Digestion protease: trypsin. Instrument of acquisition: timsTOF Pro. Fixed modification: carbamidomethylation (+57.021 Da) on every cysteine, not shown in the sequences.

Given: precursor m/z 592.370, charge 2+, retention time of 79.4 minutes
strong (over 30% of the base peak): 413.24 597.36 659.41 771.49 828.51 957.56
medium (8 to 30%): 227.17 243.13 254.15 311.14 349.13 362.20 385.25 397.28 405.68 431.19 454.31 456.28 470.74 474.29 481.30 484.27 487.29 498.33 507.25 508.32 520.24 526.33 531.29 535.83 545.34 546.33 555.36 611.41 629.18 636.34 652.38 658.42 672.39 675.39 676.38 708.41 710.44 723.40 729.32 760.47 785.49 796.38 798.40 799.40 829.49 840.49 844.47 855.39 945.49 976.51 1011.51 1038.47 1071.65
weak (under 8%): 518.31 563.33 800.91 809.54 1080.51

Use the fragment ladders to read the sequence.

Precursor record: m/z 592.370 | charge 2+ | neutral mass 1182.725 Da.

Reading the y ions from the C-terminus, with water plus a proton (19.018) as the start:
y? 474.29: +455.27 = a gap that this step does not resolve
y? 545.34: +71.05 = A
y? 658.42: +113.08 = L/I
y? 771.49: +113.07 = L/I
y? 828.51: +57.02 = G
y? 957.56: +129.05 = E
Between the last y ion and the whole peptide (MH+): 226.17 = perhaps L/I + L/I

b series (read from the N-terminus; start 1.007, a proton):
b2 227.17: +226.16 = perhaps L/I + L/I
b? 413.24: +186.07 = a gap consistent with W, or A + D, or E + G
b? 526.33: +113.09 = L/I
b? 710.44: +184.11 = a gap consistent with A + L/I
(MH+ - H2O) less the final b ion: 455.28 = a gap that this step does not resolve

That gives (226.16 Da)EGLLA(455.27 Da); these steps do not settle the rest. Each L may be isoleucine.

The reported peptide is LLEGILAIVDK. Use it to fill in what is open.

226.16 Da is LL, whose residues add up to 226.168.
455.27 Da is IVDK, whose residues add up to 455.274.
Peptide mass: 1182.722 Da (calculated).

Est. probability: 0.99
Annotation: {"y9": 957.56, "y8": 828.51, "b4": 413.24, "y7": 771.49, "y6": 658.42, "b2": 227.17, "a5": 498.33, "y10(2+)": 535.83, "y5": 545.34, "y4": 474.29, "b7": 710.44, "b5-H2O": 508.32, "internal LAIV": 397.28, "b5": 526.33, "y4-H2O": 456.28}